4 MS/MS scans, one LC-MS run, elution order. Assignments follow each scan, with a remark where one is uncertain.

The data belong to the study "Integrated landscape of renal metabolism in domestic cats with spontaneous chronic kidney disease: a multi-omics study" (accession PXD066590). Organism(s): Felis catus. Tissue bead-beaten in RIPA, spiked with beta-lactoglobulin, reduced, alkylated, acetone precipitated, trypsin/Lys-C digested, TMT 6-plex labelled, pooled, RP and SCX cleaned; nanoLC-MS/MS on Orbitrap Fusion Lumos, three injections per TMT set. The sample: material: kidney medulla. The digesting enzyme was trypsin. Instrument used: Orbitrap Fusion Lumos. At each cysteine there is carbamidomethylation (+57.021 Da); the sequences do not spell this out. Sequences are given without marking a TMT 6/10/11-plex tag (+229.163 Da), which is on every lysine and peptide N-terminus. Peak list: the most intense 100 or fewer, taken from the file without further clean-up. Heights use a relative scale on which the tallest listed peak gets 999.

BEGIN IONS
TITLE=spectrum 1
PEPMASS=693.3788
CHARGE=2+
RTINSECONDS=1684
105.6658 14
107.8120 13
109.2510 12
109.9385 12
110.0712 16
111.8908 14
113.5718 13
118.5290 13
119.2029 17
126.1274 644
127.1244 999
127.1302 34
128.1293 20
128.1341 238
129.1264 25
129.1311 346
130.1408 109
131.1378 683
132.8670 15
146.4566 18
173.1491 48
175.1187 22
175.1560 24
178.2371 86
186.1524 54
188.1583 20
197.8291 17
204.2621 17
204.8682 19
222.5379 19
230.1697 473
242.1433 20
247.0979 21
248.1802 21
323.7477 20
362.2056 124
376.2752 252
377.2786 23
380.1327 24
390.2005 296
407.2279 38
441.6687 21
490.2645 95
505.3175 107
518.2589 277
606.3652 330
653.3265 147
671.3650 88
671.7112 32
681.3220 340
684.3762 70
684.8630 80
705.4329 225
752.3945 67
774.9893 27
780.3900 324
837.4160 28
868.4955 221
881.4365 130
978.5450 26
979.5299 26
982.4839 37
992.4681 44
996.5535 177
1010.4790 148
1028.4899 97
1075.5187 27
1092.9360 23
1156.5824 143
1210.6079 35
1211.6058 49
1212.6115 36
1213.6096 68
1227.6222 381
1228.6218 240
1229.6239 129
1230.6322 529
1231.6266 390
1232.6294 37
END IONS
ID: CQYVTEK, probability 99%
Assigned peaks: 126.1274 reporter, 127.1244 reporter, 127.1302 reporter, 128.1293 reporter, 128.1341 reporter, 129.1264 reporter, 129.1311 reporter, 130.1408 reporter, 131.1378 reporter, 230.1697 cleaved tag, 362.2056 a1+, 376.2752 y1+, 377.2786 y1+ M+1, 390.2005 b1+, 490.2645 a2+, 505.3175 y2+, 518.2589 b2+, 606.3652 y3+, 653.3265 a3+, 681.3220 b3+, 684.3762 prec-H2O++, 684.8630 prec-NH3++, 705.4329 y4+, 752.3945 a4+, 780.3900 b4+, 868.4955 y5+, 881.4365 b5+, 978.5450 y6-H2O+, 979.5299 y6-NH3+, 982.4839 a6+, 992.4681 b6-H2O+, 996.5535 y6+, 1010.4790 b6+

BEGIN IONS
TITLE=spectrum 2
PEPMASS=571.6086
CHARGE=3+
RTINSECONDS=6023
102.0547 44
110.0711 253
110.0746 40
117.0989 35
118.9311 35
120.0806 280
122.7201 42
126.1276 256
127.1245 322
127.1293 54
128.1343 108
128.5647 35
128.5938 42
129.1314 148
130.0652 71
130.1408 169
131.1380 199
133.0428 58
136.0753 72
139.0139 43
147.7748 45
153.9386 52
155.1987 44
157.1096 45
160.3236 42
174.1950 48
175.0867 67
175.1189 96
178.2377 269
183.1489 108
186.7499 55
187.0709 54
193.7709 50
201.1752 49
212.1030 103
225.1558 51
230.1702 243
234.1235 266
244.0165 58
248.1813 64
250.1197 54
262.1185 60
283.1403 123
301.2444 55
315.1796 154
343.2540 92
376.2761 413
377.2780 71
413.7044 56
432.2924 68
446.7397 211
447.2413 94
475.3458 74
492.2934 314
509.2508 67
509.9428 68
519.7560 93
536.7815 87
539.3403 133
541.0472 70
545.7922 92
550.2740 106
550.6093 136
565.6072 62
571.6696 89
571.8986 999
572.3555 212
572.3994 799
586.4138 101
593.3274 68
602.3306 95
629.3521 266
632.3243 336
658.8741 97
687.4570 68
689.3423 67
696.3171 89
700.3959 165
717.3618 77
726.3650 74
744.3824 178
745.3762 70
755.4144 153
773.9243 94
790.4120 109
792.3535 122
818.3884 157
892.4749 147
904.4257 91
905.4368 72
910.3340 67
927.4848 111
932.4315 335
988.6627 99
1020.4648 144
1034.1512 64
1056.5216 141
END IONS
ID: M(+15.99)GFDCIDHGFLR, probability 90%
Assigned peaks: 110.0711 imm. H, 120.0806 imm. F, 126.1276 reporter, 127.1245 reporter, 127.1293 reporter, 128.1343 reporter, 129.1314 reporter, 130.1408 reporter, 131.1380 reporter, 133.0428 imm. C(cam), 157.1096 y1-H2O+, 175.1189 y1+, 230.1702 cleaved tag, 315.1796 y5++, 492.2934 y4+, 509.2508 y8++, 550.2740 prec-CH4SO+++, 550.6093 prec-CH4SO+++ M+1, 565.6072 prec-H2O+++, 629.3521 y5+, 632.3243 b4-CH4SO+, 696.3171 b4+, 726.3650 y6-H2O+, 744.3824 y6+, 792.3535 b5-CH4SO+, 905.4368 b6-CH4SO+, 1020.4648 b7-CH4SO+

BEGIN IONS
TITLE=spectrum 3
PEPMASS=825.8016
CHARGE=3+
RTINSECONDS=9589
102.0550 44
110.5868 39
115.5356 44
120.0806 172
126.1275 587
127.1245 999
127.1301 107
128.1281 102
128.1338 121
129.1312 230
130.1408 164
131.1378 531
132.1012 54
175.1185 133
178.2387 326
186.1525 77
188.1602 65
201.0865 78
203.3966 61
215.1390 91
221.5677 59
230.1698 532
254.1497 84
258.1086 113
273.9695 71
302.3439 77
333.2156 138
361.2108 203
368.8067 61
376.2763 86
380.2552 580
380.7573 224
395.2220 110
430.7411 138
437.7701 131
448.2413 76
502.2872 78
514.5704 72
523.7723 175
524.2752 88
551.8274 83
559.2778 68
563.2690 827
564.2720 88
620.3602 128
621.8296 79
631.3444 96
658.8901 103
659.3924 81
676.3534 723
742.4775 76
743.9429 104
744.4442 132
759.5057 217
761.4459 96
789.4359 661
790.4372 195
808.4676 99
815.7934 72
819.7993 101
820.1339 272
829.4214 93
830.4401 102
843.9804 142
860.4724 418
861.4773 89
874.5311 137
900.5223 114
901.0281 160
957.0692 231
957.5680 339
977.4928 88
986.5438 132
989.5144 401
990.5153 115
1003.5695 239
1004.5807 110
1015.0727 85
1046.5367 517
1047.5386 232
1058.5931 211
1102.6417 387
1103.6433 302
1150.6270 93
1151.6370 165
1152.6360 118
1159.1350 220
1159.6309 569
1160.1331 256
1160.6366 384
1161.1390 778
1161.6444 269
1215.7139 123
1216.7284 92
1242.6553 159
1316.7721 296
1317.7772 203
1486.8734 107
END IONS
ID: MSDILAEGITIVEDINKR, probability 99%
Assigned peaks: 102.0550 imm. E, 126.1275 reporter, 127.1245 reporter, 127.1301 reporter, 128.1281 reporter, 128.1338 reporter, 129.1312 reporter, 130.1408 reporter, 131.1378 reporter, 175.1185 y1+, 201.0865 internal-AE, 215.1390 internal-IT, 230.1698 cleaved tag, 258.1086 internal-AEG, 333.2156 a1+, 361.2108 b1+, 380.2552 y4++, 380.7573 y4++ M+1, 437.7701 y5++, 448.2413 b2+, 502.2872 y6++, 551.8274 y7++, 563.2690 b3+, 564.2720 b3+ M+1, 658.8901 y9++, 659.3924 y9++ M+1, 676.3534 b4+, 742.4775 y4-NH3+, 743.9429 y11++, 744.4442 y11++ M+1, 759.5057 y4+, 761.4459 a5+, 789.4359 b5+, 790.4372 b5+ M+1, 808.4676 y12++, 819.7993 prec-H2O+++, 820.1339 prec-NH3+++, 843.9804 y13++, 860.4724 b6+, 861.4773 b6+ M+1, 874.5311 y5+, 900.5223 y14++, 901.0281 y14++ M+1, 957.0692 y15++, 957.5680 y15++ M+1, 986.5438 y6-NH3+, 989.5144 b7+, 990.5153 b7+ M+1, 1003.5695 y6+, 1004.5807 y6+ M+1, 1046.5367 b8+, 1047.5386 b8+ M+1, 1102.6417 y7+, 1103.6433 y7+ M+1, 1159.6309 b9+, 1160.6366 b9+ M+1, 1161.6444 b9+ M+2, 1215.7139 y8+, 1242.6553 b10-H2O+, 1316.7721 y9+, 1317.7772 y9+ M+1, 1486.8734 y11+

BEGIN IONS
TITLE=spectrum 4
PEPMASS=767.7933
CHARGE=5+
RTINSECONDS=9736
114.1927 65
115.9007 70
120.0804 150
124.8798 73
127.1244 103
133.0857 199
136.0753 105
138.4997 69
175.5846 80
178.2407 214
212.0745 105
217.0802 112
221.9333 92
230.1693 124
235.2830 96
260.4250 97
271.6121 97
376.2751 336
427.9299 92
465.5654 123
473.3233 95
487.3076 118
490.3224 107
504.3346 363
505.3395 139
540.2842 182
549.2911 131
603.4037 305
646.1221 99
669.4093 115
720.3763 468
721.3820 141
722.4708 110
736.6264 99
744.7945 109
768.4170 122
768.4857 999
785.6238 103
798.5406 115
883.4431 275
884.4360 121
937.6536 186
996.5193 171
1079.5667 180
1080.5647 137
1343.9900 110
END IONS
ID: EVFDYLTVLQCCPTSDGAAAAVLASDTFVQK, probability 60%
Assigned peaks: 120.0804 imm. F, 127.1244 reporter, 136.0753 imm. Y, 217.0802 internal-DT, 230.1693 cleaved tag, 376.2751 y1+, 487.3076 y2-NH3+, 504.3346 y2+, 505.3395 y2+ M+1, 603.4037 y3+, 720.3763 b4+, 721.3820 b4+ M+1, 883.4431 b5+, 996.5193 b6+, 1079.5667 b7-H2O+, 1080.5647 b7-H2O+ M+1